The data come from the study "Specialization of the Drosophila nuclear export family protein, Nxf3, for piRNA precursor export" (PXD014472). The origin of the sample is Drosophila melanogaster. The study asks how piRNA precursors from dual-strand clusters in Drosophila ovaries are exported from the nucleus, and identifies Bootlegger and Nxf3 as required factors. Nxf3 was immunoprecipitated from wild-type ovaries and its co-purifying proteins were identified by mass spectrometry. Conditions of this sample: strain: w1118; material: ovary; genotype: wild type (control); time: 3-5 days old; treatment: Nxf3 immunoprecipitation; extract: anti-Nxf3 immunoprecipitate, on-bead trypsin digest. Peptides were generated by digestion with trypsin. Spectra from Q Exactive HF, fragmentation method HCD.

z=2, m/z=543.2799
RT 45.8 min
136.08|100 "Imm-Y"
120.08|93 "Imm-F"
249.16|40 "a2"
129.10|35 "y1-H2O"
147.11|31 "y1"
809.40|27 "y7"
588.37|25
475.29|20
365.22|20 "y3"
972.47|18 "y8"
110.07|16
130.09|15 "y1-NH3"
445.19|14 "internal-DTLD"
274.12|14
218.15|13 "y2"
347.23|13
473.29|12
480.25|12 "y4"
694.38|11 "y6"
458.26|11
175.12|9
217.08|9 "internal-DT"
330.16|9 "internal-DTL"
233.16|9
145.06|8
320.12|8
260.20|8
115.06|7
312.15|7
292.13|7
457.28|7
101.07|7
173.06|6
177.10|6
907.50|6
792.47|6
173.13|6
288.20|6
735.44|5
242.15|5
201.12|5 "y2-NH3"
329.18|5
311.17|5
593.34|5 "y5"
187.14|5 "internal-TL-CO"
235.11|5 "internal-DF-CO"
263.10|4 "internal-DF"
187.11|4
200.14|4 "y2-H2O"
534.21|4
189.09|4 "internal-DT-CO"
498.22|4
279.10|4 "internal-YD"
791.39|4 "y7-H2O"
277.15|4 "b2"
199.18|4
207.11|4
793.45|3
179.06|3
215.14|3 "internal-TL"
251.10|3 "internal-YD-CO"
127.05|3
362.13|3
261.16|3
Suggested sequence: IYDTLDFAK
Confidence: near certain
Could also be: n/a
Molecular formula: C51H76N10O16
Theoretical neutral mass: 1084.5441 Da
Mass error: +1.1 ppm
Share of listed intensity explained: 64%
Peptide ends: one end was not made by the enzyme
Residues whose order the peaks leave open: none